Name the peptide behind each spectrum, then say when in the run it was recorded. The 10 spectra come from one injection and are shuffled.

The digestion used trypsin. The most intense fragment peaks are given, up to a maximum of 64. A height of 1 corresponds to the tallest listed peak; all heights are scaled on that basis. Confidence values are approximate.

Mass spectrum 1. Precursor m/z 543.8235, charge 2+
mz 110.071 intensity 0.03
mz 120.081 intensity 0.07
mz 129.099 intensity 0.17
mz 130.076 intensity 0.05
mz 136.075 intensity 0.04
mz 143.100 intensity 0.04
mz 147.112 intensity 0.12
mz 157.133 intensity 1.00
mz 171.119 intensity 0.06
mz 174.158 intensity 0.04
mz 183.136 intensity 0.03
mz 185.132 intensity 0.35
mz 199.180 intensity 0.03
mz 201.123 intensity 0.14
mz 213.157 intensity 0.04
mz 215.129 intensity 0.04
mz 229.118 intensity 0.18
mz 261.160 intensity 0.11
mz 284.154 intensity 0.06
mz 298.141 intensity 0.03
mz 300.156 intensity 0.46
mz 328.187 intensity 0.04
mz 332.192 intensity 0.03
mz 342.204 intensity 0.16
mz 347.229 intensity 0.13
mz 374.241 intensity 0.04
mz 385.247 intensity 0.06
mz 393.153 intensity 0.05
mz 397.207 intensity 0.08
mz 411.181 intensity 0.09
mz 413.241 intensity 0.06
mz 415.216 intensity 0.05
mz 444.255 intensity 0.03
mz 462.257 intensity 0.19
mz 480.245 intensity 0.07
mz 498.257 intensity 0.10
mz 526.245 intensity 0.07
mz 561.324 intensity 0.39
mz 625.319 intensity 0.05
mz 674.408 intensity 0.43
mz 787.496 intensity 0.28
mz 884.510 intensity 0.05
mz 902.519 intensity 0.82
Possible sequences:
1. ALDLIVDSIK, near certain
Peak annotations: 147.112 [y1], 157.133 [a2], 185.132 [b2], 201.123 [internal SI], 229.118 [internal LD], 300.156 [b3], 328.187 [internal IVD], 342.204 [internal LDL], 347.229 [y3], 385.247 [y7-18(2+)], 413.241 [b4], 415.216 [internal IVDS], 462.257 [y4], 561.324 [y5], 674.408 [y6], 787.496 [y7], 884.510 [y8-18], 902.519 [y8]
RT: 50.4 min

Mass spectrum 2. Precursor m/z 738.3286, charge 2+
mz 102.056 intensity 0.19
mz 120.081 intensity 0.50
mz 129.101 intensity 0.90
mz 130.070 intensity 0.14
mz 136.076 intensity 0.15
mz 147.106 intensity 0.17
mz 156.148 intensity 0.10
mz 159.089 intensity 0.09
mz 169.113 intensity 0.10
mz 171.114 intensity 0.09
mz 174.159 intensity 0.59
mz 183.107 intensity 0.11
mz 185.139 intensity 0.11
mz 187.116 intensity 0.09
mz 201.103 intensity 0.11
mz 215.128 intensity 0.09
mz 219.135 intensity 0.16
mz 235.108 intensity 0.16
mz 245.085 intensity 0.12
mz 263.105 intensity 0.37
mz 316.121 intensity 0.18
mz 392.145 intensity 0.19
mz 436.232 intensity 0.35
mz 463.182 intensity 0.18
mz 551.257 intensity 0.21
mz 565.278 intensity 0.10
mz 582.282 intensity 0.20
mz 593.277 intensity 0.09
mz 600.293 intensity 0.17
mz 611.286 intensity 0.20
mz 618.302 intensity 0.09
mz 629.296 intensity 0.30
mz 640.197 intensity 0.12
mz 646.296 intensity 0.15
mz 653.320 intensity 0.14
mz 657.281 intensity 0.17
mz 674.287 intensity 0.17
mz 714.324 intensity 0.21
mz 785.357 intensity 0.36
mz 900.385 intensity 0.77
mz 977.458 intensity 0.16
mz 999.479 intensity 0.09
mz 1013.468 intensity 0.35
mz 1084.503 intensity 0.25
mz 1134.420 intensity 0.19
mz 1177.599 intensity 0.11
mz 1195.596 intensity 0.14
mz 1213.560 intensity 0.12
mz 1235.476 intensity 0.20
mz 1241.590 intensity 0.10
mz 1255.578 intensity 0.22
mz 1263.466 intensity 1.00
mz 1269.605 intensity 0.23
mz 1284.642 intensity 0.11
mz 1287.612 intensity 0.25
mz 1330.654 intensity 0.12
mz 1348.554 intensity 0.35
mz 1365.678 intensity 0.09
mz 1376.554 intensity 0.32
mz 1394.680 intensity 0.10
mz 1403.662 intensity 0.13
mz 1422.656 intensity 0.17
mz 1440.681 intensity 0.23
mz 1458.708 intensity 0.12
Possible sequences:
1. FDEAIDAYN(deam)FNR, very likely
Peak annotations: 102.056 [imm(E)], 120.081 [imm(F)], 136.076 [imm(Y)], 235.108 [a2], 263.105 [b2], 392.145 [b3], 436.232 [y3], 463.182 [b4], 551.257 [y4], 714.324 [y5], 785.357 [y6], 900.385 [y7], 1013.468 [y8], 1084.503 [y9]
RT: 37.7 min

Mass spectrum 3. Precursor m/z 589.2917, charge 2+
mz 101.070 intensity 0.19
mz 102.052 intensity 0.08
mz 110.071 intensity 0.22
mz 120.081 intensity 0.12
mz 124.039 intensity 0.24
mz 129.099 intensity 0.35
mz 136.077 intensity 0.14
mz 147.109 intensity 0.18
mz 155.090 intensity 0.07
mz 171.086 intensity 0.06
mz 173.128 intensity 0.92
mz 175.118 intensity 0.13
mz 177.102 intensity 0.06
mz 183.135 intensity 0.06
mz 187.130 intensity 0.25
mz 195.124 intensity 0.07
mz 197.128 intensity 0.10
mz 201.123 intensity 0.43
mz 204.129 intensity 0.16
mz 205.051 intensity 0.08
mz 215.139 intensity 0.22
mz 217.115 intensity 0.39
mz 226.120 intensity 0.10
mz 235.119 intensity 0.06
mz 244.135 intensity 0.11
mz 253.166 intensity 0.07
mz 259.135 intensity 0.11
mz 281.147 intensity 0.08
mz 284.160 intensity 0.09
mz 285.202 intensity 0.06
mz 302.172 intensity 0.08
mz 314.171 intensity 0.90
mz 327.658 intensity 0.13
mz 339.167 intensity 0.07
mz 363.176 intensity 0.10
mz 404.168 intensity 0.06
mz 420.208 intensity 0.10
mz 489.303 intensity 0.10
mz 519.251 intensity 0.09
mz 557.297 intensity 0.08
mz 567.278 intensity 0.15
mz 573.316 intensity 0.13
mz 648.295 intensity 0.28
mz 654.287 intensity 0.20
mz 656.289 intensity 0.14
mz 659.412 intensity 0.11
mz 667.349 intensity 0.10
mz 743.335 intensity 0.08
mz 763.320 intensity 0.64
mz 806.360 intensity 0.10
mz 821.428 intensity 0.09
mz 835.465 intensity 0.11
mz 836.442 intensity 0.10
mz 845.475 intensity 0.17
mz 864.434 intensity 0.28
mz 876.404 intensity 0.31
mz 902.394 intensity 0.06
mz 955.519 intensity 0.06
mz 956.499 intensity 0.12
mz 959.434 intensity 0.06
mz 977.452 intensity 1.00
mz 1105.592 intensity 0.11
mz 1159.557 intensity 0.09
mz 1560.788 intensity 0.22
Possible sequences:
1. TVTLDETNER, near certain
Peak annotations: 173.128 [a2], 175.118 [y1], 201.123 [b2], 284.160 [b3-18], 302.172 [b3], 519.251 [y4], 648.295 [y5], 763.320 [y6], 876.404 [y7], 959.434 [y8-18], 977.452 [y8]
RT: 7.1 min

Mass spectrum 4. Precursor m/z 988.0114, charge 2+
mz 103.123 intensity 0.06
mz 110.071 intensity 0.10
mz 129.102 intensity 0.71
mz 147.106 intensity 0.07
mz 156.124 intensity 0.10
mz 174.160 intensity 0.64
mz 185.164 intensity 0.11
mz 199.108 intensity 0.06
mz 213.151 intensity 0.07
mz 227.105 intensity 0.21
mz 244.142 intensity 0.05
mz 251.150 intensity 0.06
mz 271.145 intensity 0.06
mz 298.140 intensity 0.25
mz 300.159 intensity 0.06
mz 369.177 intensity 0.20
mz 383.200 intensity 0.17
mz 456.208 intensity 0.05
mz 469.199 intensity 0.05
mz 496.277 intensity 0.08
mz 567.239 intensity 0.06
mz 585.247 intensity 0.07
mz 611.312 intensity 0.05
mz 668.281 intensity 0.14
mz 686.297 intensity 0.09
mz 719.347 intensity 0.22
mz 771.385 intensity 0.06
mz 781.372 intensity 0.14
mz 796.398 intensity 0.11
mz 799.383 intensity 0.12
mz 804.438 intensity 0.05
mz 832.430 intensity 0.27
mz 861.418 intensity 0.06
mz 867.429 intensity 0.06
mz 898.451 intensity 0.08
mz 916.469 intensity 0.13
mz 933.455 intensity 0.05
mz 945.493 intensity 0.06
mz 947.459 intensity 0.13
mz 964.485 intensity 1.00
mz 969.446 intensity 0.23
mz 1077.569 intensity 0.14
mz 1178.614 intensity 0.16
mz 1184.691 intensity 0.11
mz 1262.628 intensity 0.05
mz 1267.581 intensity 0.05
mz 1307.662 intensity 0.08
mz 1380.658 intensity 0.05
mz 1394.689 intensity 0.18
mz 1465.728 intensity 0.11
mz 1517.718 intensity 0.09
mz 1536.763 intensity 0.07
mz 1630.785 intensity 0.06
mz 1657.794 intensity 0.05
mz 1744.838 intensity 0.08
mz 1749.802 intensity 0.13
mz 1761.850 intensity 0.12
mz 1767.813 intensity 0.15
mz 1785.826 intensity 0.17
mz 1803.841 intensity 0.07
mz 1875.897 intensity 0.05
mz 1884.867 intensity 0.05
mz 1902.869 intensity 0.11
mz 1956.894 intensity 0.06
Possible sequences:
1. VLPEAASETLPAGQDIHIN, near certain
Peak annotations: 110.071 [imm(H)], 185.164 [a2], 298.140 [internal PEA], 369.177 [internal PEAA], 383.200 [y3], 456.208 [internal PEAAS], 585.247 [internal PEAASE], 611.312 [y5], 796.398 [y7], 867.429 [y8], 898.451 [b9], 947.459 [y9-17], 964.485 [y9], 1077.569 [y10], 1178.614 [y11], 1307.662 [y12], 1394.689 [y13], 1465.728 [y14], 1536.763 [y15], 1744.838 [y17-18]
RT: 40.8 min

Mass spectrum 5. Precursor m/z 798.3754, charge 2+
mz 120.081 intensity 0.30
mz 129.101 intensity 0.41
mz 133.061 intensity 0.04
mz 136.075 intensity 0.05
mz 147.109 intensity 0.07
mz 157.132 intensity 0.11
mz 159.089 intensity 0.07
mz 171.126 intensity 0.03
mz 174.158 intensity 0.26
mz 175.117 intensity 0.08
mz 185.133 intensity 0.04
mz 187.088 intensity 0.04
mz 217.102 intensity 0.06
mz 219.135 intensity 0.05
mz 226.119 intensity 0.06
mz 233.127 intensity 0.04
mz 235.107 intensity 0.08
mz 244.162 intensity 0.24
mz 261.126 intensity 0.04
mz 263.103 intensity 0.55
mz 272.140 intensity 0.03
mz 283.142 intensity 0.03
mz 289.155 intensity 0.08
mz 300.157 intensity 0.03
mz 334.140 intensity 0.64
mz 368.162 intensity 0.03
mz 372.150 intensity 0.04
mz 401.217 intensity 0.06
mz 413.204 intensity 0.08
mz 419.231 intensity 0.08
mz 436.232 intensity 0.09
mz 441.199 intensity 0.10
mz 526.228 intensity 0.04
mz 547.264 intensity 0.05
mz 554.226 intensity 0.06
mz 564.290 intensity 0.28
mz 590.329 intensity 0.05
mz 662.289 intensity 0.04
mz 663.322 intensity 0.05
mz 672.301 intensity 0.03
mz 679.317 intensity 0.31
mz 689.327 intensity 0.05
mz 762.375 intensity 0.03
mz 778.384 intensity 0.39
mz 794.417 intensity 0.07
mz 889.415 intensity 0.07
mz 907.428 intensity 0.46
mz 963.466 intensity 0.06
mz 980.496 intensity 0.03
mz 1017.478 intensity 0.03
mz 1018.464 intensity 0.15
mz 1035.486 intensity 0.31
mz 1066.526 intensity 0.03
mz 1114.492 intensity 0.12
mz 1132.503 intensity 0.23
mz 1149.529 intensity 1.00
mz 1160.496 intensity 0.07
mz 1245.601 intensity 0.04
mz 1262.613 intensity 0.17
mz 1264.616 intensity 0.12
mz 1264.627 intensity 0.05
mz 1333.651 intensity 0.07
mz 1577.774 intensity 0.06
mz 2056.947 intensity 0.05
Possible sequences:
1. FDAINQEVDQFNR, near certain
Peak annotations: 120.081 [imm(F)], 175.117 [y1], 235.107 [a2], 263.103 [b2], 300.157 [internal DAI], 334.140 [b3], 372.150 [internal NQE], 436.232 [y3], 547.264 [y4-17], 564.290 [y4], 662.289 [y5-17], 672.301 [b6-17], 679.317 [y5], 689.327 [b6], 778.384 [y6], 889.415 [y7-18], 907.428 [y7], 1017.478 [y8-18], 1018.464 [y8-17], 1035.486 [y8], 1132.503 [y9-17], 1149.529 [y9], 1262.613 [y10], 1333.651 [y11]
RT: 35.4 min

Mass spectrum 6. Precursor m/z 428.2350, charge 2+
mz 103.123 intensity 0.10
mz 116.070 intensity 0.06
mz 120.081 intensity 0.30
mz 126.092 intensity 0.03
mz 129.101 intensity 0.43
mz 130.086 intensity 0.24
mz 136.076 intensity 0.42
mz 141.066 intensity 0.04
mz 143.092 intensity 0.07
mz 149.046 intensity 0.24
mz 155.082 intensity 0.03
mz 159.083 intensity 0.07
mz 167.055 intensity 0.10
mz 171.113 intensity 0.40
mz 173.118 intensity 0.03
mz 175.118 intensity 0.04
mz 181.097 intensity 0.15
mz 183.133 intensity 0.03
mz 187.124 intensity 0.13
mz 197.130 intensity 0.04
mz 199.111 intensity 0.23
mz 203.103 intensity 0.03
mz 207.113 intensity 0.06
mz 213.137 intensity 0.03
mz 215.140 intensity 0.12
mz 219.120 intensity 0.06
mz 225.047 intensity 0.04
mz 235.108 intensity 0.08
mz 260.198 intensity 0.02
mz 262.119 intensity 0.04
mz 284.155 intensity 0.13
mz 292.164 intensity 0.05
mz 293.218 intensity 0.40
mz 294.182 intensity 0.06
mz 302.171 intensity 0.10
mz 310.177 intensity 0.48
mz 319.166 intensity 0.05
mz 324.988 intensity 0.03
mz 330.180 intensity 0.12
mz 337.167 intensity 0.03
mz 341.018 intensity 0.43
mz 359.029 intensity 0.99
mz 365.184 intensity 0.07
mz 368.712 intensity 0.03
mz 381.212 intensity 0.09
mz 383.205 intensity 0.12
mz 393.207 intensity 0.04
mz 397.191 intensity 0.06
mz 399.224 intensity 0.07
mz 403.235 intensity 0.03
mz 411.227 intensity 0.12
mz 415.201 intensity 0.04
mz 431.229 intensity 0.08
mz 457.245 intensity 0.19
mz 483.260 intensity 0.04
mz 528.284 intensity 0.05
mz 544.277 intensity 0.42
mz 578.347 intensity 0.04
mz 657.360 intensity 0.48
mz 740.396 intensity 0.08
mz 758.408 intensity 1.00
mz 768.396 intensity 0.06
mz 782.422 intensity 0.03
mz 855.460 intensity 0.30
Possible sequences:
1. PTLSFYK, near certain
Peak annotations: 120.081 [imm(F)], 129.101 [y1-18], 130.086 [y1-17], 136.076 [imm(Y)], 171.113 [a2], 181.097 [b2-18], 197.130 [internal TL-18], 207.113 [internal SF-28], 215.140 [internal TL], 235.108 [internal SF], 292.164 [y2-18], 294.182 [b3-18], 302.171 [internal TLS], 310.177 [y2], 381.212 [b4-18], 399.224 [b4], 457.245 [y3], 528.284 [b5-18], 544.277 [y4], 657.360 [y5], 740.396 [y6-18], 758.408 [y6], 855.460 [parent]
RT: 36.5 min

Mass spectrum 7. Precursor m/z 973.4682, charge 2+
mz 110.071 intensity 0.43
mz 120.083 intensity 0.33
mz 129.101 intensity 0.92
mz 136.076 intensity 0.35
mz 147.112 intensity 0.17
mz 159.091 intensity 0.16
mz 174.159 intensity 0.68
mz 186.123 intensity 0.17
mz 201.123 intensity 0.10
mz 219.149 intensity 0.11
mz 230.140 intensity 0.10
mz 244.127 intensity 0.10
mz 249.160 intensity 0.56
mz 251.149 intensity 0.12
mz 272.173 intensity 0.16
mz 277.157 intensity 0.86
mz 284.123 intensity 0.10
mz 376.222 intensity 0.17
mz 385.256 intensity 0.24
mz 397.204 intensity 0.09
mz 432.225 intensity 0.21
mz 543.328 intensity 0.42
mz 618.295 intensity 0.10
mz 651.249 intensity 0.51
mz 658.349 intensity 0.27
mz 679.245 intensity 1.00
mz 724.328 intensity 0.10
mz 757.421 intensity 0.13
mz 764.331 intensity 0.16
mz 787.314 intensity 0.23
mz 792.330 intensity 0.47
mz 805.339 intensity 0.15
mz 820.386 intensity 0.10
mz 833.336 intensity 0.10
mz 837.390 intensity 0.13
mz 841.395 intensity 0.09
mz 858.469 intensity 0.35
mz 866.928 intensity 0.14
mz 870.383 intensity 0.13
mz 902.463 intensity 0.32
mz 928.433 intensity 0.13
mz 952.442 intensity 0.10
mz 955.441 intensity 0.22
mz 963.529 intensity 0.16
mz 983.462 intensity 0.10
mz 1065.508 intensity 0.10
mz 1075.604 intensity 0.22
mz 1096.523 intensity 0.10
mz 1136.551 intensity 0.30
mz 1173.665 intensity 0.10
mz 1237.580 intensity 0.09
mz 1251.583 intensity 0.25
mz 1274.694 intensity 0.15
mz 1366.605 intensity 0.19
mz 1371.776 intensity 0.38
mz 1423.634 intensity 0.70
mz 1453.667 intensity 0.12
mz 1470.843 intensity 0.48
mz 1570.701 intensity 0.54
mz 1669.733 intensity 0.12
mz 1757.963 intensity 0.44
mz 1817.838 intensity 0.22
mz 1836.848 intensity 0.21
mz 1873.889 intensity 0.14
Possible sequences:
1. LYVFGN(deam)DYDTVDGTPIR, near certain
Peak annotations: 120.083 [imm(F)], 136.076 [imm(Y)], 249.160 [a2], 277.157 [b2], 376.222 [b3], 385.256 [y3], 543.328 [y5], 658.349 [y6], 757.421 [y7], 858.469 [y8], 1136.551 [y10], 1251.583 [y11], 1366.605 [y12], 1423.634 [y13], 1570.701 [y14]
RT: 51.3 min

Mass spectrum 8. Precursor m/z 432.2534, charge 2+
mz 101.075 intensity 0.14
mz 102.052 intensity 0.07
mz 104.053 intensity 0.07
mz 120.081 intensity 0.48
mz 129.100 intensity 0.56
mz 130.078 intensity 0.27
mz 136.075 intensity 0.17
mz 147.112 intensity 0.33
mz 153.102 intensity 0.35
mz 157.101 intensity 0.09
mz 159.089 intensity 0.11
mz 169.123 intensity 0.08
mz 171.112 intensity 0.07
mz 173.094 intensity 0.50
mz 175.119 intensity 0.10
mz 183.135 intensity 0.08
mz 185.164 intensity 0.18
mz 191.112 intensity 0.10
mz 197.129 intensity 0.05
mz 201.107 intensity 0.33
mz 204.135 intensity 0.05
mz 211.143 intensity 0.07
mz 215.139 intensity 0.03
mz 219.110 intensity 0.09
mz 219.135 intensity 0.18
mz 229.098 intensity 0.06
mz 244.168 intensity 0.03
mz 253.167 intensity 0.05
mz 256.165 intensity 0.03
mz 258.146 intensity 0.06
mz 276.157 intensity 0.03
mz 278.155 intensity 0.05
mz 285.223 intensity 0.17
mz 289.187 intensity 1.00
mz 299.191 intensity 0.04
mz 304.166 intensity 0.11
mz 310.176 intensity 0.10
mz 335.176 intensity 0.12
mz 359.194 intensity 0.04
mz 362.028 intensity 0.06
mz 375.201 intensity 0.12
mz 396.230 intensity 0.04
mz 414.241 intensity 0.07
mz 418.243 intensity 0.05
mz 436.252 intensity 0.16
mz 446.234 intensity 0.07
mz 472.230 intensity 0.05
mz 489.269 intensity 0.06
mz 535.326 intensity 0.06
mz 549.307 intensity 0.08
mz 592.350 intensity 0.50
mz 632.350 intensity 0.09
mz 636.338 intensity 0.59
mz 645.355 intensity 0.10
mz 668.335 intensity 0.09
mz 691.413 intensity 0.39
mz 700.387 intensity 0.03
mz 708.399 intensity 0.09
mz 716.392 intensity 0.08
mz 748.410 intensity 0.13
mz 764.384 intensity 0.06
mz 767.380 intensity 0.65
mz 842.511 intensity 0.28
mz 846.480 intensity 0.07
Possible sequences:
1. TAVGVFAAK, near certain
Peak annotations: 120.081 [imm(F)], 147.112 [y1], 173.094 [b2], 244.168 [a3], 256.165 [internal VGV], 289.187 [y3], 304.166 [internal GVF], 375.201 [internal GVFA], 418.243 [y4-18], 436.252 [y4], 535.326 [y5], 592.350 [y6], 691.413 [y7]
RT: 14.8 min

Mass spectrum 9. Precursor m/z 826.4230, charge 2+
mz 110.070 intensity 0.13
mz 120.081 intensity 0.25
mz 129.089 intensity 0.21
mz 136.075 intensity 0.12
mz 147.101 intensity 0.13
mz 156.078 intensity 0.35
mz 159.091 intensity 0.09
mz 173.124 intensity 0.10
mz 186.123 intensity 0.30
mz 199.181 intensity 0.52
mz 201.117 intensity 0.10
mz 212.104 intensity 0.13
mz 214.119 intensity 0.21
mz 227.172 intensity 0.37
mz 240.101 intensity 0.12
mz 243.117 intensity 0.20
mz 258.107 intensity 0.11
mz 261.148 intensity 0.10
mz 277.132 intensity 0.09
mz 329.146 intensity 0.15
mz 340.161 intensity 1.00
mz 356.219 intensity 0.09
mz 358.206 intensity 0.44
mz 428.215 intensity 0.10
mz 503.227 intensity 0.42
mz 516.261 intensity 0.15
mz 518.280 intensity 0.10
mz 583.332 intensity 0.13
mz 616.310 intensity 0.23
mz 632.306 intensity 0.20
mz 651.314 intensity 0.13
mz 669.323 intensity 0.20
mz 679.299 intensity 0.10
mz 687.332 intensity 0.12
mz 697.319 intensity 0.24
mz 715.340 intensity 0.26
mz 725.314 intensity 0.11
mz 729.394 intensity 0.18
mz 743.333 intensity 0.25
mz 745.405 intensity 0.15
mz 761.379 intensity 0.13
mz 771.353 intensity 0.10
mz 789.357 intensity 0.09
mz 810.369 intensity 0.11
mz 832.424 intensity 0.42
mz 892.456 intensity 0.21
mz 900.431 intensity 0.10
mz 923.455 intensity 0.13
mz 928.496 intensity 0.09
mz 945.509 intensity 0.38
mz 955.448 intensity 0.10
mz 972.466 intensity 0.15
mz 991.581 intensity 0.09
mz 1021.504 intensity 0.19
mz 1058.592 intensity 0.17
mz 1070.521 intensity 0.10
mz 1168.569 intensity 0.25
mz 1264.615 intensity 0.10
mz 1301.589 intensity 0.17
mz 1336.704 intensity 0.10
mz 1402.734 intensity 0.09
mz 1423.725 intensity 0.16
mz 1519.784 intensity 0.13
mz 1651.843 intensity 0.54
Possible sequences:
1. LLEQFEYILYPSH, near certain
Peak annotations: 110.070 [imm(H)], 120.081 [imm(F)], 136.075 [imm(Y)], 156.078 [y1], 199.181 [a2], 227.172 [b2], 340.161 [y3], 356.219 [b3], 503.227 [y4], 616.310 [y5], 729.394 [y6], 761.379 [y12-17(2+)], 892.456 [y7], 923.455 [b7], 1021.504 [y8], 1168.569 [y9], 1651.843 [parent]
RT: 71.5 min

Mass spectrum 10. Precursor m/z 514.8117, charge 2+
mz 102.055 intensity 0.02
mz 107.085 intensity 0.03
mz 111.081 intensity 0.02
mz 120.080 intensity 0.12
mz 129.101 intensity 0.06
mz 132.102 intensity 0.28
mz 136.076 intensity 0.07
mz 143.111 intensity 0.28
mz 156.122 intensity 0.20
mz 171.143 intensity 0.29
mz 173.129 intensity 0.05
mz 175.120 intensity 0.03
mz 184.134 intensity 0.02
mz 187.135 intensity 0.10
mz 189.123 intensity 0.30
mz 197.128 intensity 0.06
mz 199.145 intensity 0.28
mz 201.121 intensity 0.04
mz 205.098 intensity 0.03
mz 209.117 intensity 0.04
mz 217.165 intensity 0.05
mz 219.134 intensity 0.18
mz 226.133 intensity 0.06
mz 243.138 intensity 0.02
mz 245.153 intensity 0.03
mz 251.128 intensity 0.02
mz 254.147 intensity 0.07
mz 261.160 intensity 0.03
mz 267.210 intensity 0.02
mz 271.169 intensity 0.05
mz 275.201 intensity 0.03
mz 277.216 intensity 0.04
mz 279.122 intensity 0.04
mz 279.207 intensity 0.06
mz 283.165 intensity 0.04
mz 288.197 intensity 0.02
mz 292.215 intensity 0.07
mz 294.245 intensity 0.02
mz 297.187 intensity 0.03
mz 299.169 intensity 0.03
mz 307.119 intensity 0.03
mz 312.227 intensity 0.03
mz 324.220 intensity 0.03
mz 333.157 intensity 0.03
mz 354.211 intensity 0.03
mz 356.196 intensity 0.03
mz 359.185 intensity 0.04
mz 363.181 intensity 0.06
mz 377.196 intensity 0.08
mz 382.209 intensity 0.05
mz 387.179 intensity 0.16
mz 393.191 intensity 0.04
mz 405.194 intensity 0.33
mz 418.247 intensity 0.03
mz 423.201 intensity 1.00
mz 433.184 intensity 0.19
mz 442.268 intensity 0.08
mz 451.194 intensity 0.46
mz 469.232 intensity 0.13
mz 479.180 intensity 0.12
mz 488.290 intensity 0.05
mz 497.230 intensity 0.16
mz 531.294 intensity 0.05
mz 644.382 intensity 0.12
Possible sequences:
1. VVIFGAGPVGL, near certain
Peak annotations: 120.080 [imm(F)], 132.102 [y1], 189.123 [y2], 199.145 [b2], 288.197 [y3], 312.227 [b3], 442.268 [y5], 644.382 [b7]
RT: 72.0 min